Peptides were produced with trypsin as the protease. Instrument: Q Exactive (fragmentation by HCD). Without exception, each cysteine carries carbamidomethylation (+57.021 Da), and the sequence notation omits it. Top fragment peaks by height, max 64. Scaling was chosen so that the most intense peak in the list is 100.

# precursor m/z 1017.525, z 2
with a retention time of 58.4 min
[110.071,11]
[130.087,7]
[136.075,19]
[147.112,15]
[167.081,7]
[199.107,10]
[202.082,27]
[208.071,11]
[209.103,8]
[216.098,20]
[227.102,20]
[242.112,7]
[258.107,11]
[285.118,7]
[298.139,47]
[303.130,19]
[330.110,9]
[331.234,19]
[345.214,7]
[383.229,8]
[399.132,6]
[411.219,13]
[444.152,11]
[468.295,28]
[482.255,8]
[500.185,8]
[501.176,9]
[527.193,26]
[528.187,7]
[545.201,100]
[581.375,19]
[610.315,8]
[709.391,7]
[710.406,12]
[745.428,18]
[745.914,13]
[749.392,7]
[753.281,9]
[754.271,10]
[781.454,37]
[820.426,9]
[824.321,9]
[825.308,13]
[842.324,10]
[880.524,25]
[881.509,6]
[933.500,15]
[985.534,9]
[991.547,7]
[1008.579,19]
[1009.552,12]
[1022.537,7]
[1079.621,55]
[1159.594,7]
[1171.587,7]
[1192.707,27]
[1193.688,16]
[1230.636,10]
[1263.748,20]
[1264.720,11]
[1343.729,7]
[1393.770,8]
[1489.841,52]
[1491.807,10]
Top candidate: [Gln->pyro-Glu]-QMSNTPEALAQVAELHALK 0.99
Calculated monoisotopic mass: 2033.0252 Da
Matched intensity: 72%
Bond coverage: 14 of 18
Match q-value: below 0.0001
Measured neutral mass: 2033.035 Da
Order taken from the database: Q1-S3, P6-E7, A17-L18
Ions assigned: 545.201 -> b5, 1079.621 -> y10, 1489.841 -> y14, 298.139 -> PEA internal, 781.454 -> y7, 468.295 -> y4, 1192.707 -> y11, 202.082 -> SN internal, 527.193 -> b5-H2O, 880.524 -> y8, 216.098 -> NT internal, 1263.748 -> y12, 227.102 -> PE internal, 331.234 -> y3, 1008.579 -> y9, 581.375 -> y5, 303.130 -> SNT internal, 745.428 -> y14++, 147.112 -> y1, 825.308 -> b8-NH3, 710.406 -> y6, 444.152 -> b4, 110.071 -> imm H, 842.324 -> b8, 199.107 -> TP internal, 754.271 -> b7-NH3, 753.281 -> b7-H2O, 824.321 -> b8-H2O, 330.110 -> b3, 209.103 -> HA internal, 610.315 -> PEALAQ internal, 285.118 -> SNT-H2O internal, 991.547 -> y9-NH3, 130.087 -> y1-NH3